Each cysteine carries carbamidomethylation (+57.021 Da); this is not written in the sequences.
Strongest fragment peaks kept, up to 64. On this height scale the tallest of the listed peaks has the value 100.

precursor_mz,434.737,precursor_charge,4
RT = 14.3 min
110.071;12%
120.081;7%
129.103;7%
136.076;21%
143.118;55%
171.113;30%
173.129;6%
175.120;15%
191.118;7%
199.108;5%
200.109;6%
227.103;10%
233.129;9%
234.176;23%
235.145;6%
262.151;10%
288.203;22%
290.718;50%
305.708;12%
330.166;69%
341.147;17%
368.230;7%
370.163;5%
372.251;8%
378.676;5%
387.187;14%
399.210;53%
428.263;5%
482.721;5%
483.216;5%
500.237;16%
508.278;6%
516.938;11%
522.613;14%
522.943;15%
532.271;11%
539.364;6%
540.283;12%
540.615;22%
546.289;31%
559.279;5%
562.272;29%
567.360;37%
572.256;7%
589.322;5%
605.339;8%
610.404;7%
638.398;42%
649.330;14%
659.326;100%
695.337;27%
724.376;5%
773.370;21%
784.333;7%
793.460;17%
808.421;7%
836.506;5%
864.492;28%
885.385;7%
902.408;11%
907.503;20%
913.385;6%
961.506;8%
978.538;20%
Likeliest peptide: VATVRPLPENPYHSR
Estimated probability: 0.99
Elemental formula: C77H122N24O22; Calculated mass: 1734.9166 Da; Share of listed intensity explained: 53%; Bonds covered: 10 of 14; Measured neutral mass: 1734.919 Da; Order not shown by the fragments: T3-L7
Identified fragments: 175.120 y1 +R, 262.151 y2 +S, 399.210 y3 +H, 200.109 y3^2, 562.272 y4 +Y, 659.326 y5 +P, 330.166 y5^2, 773.370 y6 +N, 387.187 y6^2, 902.408 y7 +E, 500.237 y8^2 +P, 522.613 y13^3, 546.289 y14^3 +A, 171.113 b2 +VA, 378.676 y6-NH3^2, 885.385 y7-NH3, 724.376 y12-NH3^2, 143.118 a2, 199.108 internal PE-CO, 227.103 internal PE, 341.147 internal PEN, 428.263 internal ATVR, 110.071 imm(H), 136.076 imm(Y), 522.943 y13^3 isotope

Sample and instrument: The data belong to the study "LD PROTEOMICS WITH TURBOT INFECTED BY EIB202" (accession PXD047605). Sample: Scophthalmus maximus. Peptides were produced with trypsin as the protease. Mass spectrometer: Q Exactive HF. Fragmentation method: HCD.